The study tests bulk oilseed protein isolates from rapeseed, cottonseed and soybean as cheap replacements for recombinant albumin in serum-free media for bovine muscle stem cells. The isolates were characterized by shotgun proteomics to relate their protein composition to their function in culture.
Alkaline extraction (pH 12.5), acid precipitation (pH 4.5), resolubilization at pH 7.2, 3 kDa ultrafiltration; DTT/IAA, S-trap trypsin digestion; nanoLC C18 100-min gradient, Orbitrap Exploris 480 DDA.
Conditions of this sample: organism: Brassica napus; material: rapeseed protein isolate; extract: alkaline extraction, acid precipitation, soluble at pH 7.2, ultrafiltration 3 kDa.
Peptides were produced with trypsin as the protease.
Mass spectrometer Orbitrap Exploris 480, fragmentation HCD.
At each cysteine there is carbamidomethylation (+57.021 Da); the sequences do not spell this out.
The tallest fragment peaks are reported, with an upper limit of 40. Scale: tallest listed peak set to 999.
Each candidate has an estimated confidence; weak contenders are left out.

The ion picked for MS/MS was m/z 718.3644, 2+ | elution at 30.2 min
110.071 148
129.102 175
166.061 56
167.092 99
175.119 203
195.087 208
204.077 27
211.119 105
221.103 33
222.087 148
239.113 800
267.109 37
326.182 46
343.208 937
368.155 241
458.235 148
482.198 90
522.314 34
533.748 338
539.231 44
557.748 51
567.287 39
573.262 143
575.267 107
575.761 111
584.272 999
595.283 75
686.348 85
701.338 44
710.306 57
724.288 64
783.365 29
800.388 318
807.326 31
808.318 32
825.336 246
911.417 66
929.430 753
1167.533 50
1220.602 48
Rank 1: SKAEETLESAKDK 60%; else none of these 40%
Measured neutral mass: 1434.714 Da
Ions assigned: [(129.102, "y1-18"), (1220.602, "y11")]